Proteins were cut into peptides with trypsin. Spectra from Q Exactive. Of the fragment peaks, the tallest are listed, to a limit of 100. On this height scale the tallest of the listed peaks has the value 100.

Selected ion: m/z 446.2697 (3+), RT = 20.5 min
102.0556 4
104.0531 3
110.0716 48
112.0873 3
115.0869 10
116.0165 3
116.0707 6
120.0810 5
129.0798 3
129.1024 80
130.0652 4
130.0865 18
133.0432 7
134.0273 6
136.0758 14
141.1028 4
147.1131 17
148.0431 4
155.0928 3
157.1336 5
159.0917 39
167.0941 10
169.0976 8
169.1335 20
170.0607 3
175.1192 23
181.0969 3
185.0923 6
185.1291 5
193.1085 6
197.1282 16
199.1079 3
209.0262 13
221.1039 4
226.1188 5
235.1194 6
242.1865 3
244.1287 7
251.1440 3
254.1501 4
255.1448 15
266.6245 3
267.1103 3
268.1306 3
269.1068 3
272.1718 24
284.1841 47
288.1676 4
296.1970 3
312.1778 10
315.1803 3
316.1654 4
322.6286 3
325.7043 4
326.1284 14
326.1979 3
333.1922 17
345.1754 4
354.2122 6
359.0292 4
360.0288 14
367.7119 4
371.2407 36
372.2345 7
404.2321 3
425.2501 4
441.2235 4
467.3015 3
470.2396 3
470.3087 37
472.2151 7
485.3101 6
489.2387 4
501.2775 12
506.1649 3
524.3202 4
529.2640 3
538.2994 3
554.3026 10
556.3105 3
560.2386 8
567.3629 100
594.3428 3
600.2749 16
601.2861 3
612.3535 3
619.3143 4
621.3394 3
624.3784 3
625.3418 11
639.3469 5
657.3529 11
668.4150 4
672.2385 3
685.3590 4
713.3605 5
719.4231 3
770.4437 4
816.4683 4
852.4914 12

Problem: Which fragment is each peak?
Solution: 175.1192 y1+ | 272.1718 y2+ | 371.2407 y3+ | 470.3087 y4+ | 567.3629 y5+ | 284.1841 y5++ | 668.4150 y6+ | 852.4914 y8+ | 612.3535 y11++ | 242.1865 b2+ | 485.3101 b4+ | 770.4437 b7+ | 255.1448 y2-NH3+ | 354.2122 y3-NH3+ | 325.7043 y6-H2O++ | 467.3015 b4-H2O+ | 326.1979 b6-H2O++ | 425.2501 b8-H2O++ | 524.3202 b10-H2O++ | 296.1970 internal PVV | 112.0873 imm(R-NH3)

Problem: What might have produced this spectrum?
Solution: IKKDPSTPVVPR 99%

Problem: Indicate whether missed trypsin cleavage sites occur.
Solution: After K2 and K3; 2 in total.

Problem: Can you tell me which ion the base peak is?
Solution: The ion at m/z 567.3629 is y5+, corresponding to the last 5 residues (PVVPR), charge 1+.

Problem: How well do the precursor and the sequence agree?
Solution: -0.1 ppm, based on a calculated m/z of 446.2698.